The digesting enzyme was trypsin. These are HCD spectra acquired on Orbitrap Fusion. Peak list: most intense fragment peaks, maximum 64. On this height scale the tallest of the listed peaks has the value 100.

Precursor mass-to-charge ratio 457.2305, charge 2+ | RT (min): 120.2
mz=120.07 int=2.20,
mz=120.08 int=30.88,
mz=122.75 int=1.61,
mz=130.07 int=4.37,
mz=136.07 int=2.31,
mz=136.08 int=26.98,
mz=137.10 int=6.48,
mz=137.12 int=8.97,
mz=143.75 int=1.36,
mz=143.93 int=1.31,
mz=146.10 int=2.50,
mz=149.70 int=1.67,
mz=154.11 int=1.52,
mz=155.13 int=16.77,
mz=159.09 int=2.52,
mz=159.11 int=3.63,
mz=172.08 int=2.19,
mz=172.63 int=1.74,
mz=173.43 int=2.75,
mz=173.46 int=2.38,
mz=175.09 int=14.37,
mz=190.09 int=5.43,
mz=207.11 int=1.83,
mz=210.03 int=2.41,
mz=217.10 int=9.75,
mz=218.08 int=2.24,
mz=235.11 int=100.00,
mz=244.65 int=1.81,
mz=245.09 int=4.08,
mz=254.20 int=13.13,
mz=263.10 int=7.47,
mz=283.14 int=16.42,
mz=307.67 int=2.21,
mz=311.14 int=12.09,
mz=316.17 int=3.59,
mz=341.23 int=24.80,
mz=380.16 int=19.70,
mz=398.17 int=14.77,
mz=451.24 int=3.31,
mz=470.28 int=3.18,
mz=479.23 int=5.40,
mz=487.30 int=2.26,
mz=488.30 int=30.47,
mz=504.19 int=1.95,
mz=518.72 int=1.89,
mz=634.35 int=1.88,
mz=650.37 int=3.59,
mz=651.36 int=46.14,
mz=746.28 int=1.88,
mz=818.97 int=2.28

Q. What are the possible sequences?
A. DFYFSVK(+8)
Chance of being right: 99%
Close rivals: -

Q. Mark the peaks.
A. 155.13 is y1; 254.20 is y2; 341.23 is y3; 488.30 is y4; 651.36 is y5; 263.10 is b2; 137.12 is y1-H2O; 470.28 is y4-H2O; 245.09 is b2-H2O; 235.11 is a2; 398.17 is a3; 283.14 is FY-CO internal; 311.14 is FY internal; 120.08 is Imm-F; 136.08 is Imm-Y